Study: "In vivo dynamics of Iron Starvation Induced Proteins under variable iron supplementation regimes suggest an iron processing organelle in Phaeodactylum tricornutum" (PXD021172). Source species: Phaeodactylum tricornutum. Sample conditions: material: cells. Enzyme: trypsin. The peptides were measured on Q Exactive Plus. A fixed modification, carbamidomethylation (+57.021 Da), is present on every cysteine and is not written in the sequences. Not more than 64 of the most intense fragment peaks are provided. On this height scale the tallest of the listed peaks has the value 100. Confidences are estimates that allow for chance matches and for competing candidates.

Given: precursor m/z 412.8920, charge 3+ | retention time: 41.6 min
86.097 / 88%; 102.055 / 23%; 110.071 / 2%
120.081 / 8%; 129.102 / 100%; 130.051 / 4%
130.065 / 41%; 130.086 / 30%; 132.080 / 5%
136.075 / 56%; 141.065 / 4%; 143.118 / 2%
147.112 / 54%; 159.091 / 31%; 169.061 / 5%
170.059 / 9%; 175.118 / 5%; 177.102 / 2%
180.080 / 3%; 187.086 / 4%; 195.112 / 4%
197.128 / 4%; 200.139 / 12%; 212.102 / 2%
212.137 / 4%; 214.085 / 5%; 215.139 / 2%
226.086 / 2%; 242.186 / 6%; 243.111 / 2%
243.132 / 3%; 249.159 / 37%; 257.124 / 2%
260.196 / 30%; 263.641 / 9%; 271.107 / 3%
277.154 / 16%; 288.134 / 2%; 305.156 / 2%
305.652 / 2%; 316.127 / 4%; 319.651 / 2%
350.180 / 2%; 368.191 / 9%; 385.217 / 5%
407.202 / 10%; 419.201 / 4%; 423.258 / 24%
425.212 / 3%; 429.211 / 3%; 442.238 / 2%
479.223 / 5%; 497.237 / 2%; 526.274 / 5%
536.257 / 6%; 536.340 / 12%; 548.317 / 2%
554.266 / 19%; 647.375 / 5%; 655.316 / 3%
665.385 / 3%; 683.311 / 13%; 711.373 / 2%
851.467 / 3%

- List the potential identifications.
  EGAKWELYIK
Chance of being right: 99%

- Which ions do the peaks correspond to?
  86.097 (imm. L/I) | 102.055 (a1+) | 129.102 (y1-H2O+) | 130.086 (y1-NH3+) | 136.075 (imm. Y) | 147.112 (y1+) | 159.091 (imm. W) | 169.061 (b2-H2O+) | 200.139 (int. AK) | 215.139 (int. EL-CO) | 242.186 (y2-H2O+) | 243.132 (int. EL) | 249.159 (int. LY-CO) | 260.196 (y2+) | 277.154 (int. LY) | 288.134 (int. WE-CO) | 316.127 (int. WE) | 368.191 (b4-H2O+) | 423.258 (y3+) | 429.211 (int. WEL) | 536.340 (y4+) | 554.266 (b5-H2O+) | 647.375 (y5-H2O+) | 665.385 (y5+) | 683.311 (b6-H2O+) | 851.467 (y6+)